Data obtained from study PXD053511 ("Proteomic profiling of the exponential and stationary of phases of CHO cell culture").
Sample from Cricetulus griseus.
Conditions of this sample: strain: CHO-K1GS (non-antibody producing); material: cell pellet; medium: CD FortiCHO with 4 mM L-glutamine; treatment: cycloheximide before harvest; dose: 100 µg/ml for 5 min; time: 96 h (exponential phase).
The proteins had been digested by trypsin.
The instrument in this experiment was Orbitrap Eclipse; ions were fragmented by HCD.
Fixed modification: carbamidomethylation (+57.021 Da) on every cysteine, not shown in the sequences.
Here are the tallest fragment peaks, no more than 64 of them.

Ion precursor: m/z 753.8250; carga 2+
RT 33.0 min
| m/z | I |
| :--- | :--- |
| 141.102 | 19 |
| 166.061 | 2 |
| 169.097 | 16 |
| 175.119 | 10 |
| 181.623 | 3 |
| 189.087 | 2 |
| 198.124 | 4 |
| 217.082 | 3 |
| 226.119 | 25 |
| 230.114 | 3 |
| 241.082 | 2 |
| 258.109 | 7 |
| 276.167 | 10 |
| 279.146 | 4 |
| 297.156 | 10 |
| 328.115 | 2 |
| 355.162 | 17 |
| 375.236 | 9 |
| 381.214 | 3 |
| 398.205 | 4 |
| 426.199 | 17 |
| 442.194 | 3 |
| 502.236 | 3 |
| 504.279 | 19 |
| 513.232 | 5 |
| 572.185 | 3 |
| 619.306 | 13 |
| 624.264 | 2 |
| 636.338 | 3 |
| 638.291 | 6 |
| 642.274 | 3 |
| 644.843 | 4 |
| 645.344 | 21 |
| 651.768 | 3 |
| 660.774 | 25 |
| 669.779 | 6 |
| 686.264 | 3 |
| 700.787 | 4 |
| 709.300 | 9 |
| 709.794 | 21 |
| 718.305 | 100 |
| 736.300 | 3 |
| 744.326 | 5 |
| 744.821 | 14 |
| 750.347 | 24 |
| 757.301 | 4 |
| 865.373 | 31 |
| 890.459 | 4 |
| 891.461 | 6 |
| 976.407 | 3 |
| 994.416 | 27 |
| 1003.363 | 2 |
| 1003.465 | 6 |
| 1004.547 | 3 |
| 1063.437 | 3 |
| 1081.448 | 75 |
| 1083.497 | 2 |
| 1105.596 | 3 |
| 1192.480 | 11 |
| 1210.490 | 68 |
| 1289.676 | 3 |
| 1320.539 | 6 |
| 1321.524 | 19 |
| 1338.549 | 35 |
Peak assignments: a2 (141.102) | b2 (169.097) | y1 (175.119) | ES-28 internal (189.087) | PQ-28 internal (198.124) | ES internal (217.082) | PQ internal (226.119) | QE-28 internal (230.114) | QE internal (258.109) | y2 (276.167) | b3-18 (279.146) | b3 (297.156) | PQE internal (355.162) | y3 (375.236) | a4 (398.205) | b4 (426.199) | PQES internal (442.194) | y4 (504.279) | b5 (513.232) | y5 (619.306) | b6-18 (624.264) | b6 (642.274) | y11-18^2 (660.774) | y11^2 (669.779) | PQESED internal (686.264) | y12-18^2 (709.300) | y12-17^2 (709.794) | y12^2 (718.305) | prec-18^2 (744.821) | y6 (750.347) | b7 (757.301) | y7 (865.373) | y8-18 (976.407) | y8 (994.416) | b9 (1003.363) | y9-18 (1063.437) | y9 (1081.448) | y10-18 (1192.480) | y10 (1210.490) | y11-18 (1320.539) | y11-17 (1321.524) | y11 (1338.549)
Hits: {"APQESEDMDEVTR": "99%"}
PTMs: none | Calculated monoisotopic mass: 1505.6304 Da | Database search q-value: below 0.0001